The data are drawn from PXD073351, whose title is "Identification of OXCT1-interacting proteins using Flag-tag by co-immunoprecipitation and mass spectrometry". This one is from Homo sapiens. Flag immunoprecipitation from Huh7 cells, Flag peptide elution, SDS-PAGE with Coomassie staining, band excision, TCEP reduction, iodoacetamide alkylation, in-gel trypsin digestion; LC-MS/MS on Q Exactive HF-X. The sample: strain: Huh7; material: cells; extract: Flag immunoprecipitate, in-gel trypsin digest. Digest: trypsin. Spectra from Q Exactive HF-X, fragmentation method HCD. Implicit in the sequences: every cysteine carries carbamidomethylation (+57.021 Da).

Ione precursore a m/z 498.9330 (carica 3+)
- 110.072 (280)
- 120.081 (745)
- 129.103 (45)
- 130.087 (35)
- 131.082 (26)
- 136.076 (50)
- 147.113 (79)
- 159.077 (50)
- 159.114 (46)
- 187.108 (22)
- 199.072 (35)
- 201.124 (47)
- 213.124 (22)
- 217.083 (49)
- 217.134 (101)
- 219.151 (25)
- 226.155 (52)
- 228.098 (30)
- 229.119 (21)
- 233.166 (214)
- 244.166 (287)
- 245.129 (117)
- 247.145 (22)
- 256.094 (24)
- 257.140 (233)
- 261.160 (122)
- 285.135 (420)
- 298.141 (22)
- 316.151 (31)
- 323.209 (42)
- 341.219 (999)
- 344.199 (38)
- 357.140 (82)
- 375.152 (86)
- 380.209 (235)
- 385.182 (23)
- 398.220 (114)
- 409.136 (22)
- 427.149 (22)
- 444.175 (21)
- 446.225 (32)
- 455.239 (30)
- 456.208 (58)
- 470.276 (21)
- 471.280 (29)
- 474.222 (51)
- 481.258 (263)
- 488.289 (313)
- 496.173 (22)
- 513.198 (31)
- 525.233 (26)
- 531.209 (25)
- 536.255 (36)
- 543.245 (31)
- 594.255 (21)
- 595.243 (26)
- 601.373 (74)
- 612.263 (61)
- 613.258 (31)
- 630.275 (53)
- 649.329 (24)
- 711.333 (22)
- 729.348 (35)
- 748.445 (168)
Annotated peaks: 147.113 [y1] | 244.166 [y2] | 341.219 [y3] | 488.289 [y4] | 601.373 [y5] | 748.445 [y6] | 159.077 [b2] | 375.152 [b4] | 474.222 [b5] | 129.103 [y1-H2O] | 130.087 [y1-NH3] | 226.155 [y2-H2O] | 323.209 [y3-H2O] | 470.276 [y4-H2O] | 228.098 [b3-H2O] | 357.140 [b4-H2O] | 456.208 [b5-H2O] | 543.245 [b6-H2O] | 630.275 [b7-H2O] | 729.348 [b8-H2O] | 131.082 [a2] | 446.225 [a5] | 159.114 [int. VS-CO] | 187.108 [int. VS] | 199.072 [int. SE-H2O] | 201.124 [int. EV-CO] | 217.083 [int. SE] | 217.134 [int. FP-CO] | 219.151 [int. VF-CO] | 229.119 [int. EV] | 233.166 [int. FI-CO] | 245.129 [int. FP] | 247.145 [int. VF] | 261.160 [int. FI] | 298.141 [int. SEV-H2O] | 316.151 [int. SEV] | 120.081 [immonium F]
Proposed peptide: TGSEVSSVFIFPPK (confident)
Chemical formula: C70H107N15O21; Matched intensity: 66%; Backbone bonds with an ion: 9 of 13; Precursor neutral mass: 1493.777 Da; Order not shown by the fragments: T1-G2, S3-E4, S6-V8